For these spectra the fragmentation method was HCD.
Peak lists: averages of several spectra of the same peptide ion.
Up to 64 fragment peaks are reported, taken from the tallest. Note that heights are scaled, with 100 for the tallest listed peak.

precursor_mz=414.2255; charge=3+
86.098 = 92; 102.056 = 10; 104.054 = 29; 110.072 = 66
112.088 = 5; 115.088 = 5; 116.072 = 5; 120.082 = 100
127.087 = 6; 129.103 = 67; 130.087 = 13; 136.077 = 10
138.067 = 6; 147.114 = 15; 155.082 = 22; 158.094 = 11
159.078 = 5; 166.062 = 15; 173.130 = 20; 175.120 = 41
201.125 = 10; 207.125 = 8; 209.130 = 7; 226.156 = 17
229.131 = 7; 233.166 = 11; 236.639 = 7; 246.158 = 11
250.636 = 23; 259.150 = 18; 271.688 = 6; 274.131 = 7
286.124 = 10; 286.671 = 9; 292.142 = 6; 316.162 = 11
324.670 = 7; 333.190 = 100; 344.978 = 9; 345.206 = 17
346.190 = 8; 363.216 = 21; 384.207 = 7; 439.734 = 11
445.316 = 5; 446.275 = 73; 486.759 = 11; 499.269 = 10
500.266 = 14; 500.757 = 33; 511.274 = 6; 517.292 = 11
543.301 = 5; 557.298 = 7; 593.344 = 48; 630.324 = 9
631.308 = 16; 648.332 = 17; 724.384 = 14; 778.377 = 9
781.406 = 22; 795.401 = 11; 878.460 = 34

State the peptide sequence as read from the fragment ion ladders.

Precursor (3+) at m/z 414.2255: neutral mass 1239.655 Da.

y series from the C-terminal end, starting value H2O + H+ (19.018):
y1 175.120: +156.102 = R
y2 246.158: +71.038 = A
y3 333.190: +87.032 = S
y4 446.275: +113.085 = L/I
y5 593.344: +147.069 = F
y6 724.384: +131.040 = M
y7 781.406: +57.022 = G
y8 878.460: +97.054 = P
End of the y ladder to MH+: 362.20 = an unassigned stretch

b ions: N-terminus first, starting mass one proton (1.007):
b2 226.156: +225.149 = maybe K + P; order not shown
b3 363.216: +137.060 = H
b5 517.292: +154.076 = maybe G + P; order not shown
b6 648.332: +131.040 = M
b7 795.401: +147.069 = F

So far the sequence reads [gap 225.149]HPGMFLSAR, with masses in place of the unread parts. Read L as L or I.

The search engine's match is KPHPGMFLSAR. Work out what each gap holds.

225.149 Da is KP, whose residues add up to 225.148.
Calculated mass 1239.655 Da; observed 1239.655 Da.

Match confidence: 99%
Peaks accounted for: immonium F (120.082) | y3 (333.190) | immonium L/I (86.098) | y4 (446.275) | immonium H (110.072) | y5 (593.344) | y1 (175.120) | y8 (878.460) | immonium M (104.054) | b5-NH3 2+ (250.636) | internal PG (155.082) | y7 (781.406) | b3 (363.216) | internal LS-CO (173.130) | b5 2+ (259.150) | b3-H2O (345.206) | b2 (226.156) | b6 (648.332) | b6-NH3 (631.308) | y6 (724.384) | b5-NH3 (500.266) | b7 (795.401) | y2 (246.158) | y1-NH3 (158.094) | y8 2+ (439.734) | b5 (517.292) | y3-NH3 (316.162) | internal LS (201.125) | internal PGM (286.124) | b7-NH3 (778.377) | b6-H2O (630.324) | b3-NH3 (346.190) | y2-NH3 (229.131) | b6 2+ (324.670) | b2-NH3 (209.130) | internal HPG (292.142) | internal PG-CO (127.087) | internal SA (159.078) | immonium R-NH3 (112.088)